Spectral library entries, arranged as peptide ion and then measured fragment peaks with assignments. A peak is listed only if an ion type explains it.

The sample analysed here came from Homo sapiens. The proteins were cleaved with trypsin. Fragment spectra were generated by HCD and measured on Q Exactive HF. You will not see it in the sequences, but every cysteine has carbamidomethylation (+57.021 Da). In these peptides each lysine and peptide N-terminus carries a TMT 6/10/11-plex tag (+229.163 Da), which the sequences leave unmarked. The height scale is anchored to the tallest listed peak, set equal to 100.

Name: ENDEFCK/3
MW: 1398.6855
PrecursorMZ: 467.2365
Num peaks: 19
120.081 100 immonium F
133.043 9 immonium C(cam)
230.170 61 cleaved tag
245.077 3 DE internal
268.657 2 y2^2
331.217 22 a1
359.212 58 b1
376.275 59 y1
445.261 3 a2
473.255 18 b2
519.280 2 y2-17
536.306 52 y2
570.272 3 b3-18
571.256 4 b3-17
588.283 79 b3
683.374 8 y3
689.330 15 a4
699.314 2 b4-18
717.325 27 b4
Assignment confidence: 99%

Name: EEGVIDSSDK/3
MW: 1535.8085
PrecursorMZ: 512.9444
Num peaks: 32
147.076 3 SS-28 internal
157.061 8 SS-18 internal
175.071 10 SS internal
185.056 4 DS-18 internal
201.123 2 ID-28 internal
203.066 4 DS internal
229.118 8 ID internal
230.170 34 cleaved tag
331.218 6 a1
359.212 14 b1
359.249 2 y1-17
376.275 59 y1
460.260 4 a2
473.292 1 y2-18
488.255 24 b2
491.302 32 y2
517.282 5 a3
527.266 1 b3-18
545.277 100 b3
560.323 2 y3-18
578.335 20 y3
616.350 57 a4
626.335 1 b4-18
644.345 73 b4
647.356 2 y4-18
665.366 17 y4
729.435 2 a5
757.429 6 b5
762.383 5 y5-18
780.393 12 y5
872.456 9 b6
941.477 1 b7-18
Assignment confidence: 99%